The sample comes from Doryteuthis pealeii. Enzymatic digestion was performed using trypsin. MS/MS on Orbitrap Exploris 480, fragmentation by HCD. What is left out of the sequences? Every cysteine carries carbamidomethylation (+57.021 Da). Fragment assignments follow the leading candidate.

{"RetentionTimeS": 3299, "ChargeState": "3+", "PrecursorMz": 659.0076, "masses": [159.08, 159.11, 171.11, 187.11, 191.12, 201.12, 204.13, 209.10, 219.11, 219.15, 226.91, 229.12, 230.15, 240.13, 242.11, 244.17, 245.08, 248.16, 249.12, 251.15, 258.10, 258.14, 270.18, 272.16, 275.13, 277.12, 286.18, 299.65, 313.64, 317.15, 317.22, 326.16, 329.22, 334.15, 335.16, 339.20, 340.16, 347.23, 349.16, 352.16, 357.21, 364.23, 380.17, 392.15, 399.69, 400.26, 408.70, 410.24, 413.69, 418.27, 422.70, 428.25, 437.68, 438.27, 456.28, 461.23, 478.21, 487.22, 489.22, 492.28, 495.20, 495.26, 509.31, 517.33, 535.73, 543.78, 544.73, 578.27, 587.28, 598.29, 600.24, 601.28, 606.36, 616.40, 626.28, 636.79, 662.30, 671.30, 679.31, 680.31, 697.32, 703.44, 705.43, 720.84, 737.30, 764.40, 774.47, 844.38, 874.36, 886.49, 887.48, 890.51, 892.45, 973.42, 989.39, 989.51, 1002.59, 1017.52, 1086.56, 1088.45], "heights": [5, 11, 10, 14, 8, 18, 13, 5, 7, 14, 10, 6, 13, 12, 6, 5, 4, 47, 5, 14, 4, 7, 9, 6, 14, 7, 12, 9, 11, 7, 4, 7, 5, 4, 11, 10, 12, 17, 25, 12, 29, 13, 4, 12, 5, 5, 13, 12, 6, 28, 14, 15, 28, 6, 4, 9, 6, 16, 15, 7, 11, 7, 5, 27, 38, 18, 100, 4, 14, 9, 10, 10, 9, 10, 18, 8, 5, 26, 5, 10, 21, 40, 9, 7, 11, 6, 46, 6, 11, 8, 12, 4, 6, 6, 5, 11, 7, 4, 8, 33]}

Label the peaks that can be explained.
m/z 248.16: y2 +TK
m/z 347.23: y3 +V
m/z 418.27: y4 +A
m/z 517.33: y5 +V
m/z 616.40: y6 +V
m/z 703.44: y7 +S
m/z 774.47: y8 +A
m/z 1002.59: y10 +DI
m/z 352.16: b3 +VDH
m/z 489.22: b4 +H
m/z 626.28: b5 +H
m/z 313.64: b5²⁺
m/z 697.32: b6 +A
m/z 349.16: b6²⁺
m/z 844.38: b7 +F
m/z 422.70: b7²⁺
m/z 973.42: b8 +Q[+0.9840]
m/z 487.22: b8²⁺
m/z 1088.45: b9 +D
m/z 544.73: b9²⁺
m/z 601.28: b10²⁺ +I
m/z 636.79: b11²⁺ +A
m/z 680.31: b12²⁺ +S
m/z 230.15: y2-H2O
m/z 329.22: y3-H2O
m/z 400.26: y4-H2O
m/z 201.12: y4-NH3²⁺
m/z 334.15: b3-H2O
m/z 679.31: b6-H2O
m/z 340.16: b6-H2O²⁺
m/z 413.69: b7-H2O²⁺
m/z 478.21: b8-H2O²⁺
m/z 535.73: b9-H2O²⁺
m/z 671.30: b12-H2O²⁺
m/z 720.84: b13-H2O²⁺
m/z 187.11: a2
m/z 461.23: a4
m/z 159.08: internal AS
m/z 171.11: internal VA
m/z 191.12: internal AF-CO
m/z 209.10: internal HA
m/z 219.11: internal AF
m/z 229.12: internal DI
m/z 240.13: internal ASV-H2O
m/z 245.08: internal Q[+0.9840]D
m/z 249.12: internal FQ[+0.9840]-CO
m/z 258.14: internal ASV
m/z 270.18: internal VVA
m/z 272.16: internal IAS
m/z 275.13: internal HH
m/z 277.12: internal FQ[+0.9840]
m/z 286.18: internal SVV
m/z 357.21: internal ASVV
m/z 392.15: internal FQ[+0.9840]D

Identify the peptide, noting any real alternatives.
VDHHHAFQ[+0.9840]DIASVVAVTK - 0.99

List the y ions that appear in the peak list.
y2, y3, y4, y5, y6, y7, y8 and y10.

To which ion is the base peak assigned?
Peak at m/z 544.73, assigned b9²⁺: the first 9 residues (VDHHHAFQD), charge 2+.